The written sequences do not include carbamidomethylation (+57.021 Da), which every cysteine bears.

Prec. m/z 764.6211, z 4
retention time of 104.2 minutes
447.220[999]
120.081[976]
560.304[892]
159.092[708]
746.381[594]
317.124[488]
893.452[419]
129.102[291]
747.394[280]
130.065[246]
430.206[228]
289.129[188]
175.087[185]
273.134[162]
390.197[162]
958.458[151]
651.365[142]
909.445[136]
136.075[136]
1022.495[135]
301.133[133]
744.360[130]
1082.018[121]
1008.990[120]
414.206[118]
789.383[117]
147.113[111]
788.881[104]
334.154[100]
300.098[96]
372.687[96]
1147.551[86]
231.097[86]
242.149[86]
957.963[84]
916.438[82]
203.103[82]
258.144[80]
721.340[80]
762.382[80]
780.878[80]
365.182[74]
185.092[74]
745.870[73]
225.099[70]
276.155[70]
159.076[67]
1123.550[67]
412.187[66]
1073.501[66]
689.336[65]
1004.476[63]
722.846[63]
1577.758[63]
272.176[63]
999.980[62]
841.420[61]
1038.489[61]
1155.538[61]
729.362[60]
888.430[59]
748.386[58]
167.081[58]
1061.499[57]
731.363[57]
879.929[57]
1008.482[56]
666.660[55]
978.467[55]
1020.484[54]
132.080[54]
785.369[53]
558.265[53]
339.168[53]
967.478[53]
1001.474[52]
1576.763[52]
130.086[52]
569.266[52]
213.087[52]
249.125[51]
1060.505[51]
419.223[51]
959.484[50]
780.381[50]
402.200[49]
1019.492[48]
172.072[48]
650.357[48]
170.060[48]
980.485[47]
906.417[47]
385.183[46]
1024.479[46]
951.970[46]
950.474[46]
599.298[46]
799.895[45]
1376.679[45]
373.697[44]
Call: NW[Oxidation]IQYKEGFGHLSPTGTTEFWLGNEK
Confidence: 75%
Observed mass: 3054.455 Da
Fragment ions:
120.081	immonium F
129.102	y1-H2O
130.086	y1-NH3
136.075	immonium Y
147.113	y1
159.076	internal TG
159.092	immonium W
167.081	internal SP-H2O
172.072	internal GN
185.092	internal SP
203.103	internal TT
213.087	internal TE-H2O
231.097	internal TE
242.149	internal IQ
258.144	y2-H2O
276.155	y2
289.129	a2
300.098	b2-NH3
317.124	b2
334.154	internal FW
365.182	y6-NH3(2+)
373.697	y6(2+)
390.197	y3
430.206	b3
447.220	y4
558.265	b4
560.304	y5
721.340	b5
729.362	y6-NH3
731.363	y13-H2O(2+)
746.381	y6
788.881	b13(2+)
789.383	b13(2+) M+1
893.452	y7
916.438	b16(2+)
950.474	a7
957.963	b17-H2O(2+)
958.458	b17-NH3(2+)
978.467	b7
1004.476	y8-H2O
1008.482	b18-H2O(2+)
1008.990	b18-NH3(2+)
1022.495	y8
1073.501	b19-NH3(2+)
1082.018	b19(2+)
1123.550	y9
1155.538	b20(2+)
1576.763	b13
1577.758	b13 M+1

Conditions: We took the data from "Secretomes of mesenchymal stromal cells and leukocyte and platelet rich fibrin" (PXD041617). This one is from Homo sapiens. Experimental condition: material: L-PRF conditioned medium; extract: conditioned medium, 3 kDa ultrafiltration. Digest: trypsin. Tandem mass spectra were obtained on LTQ Orbitrap Elite by means of HCD fragmentation.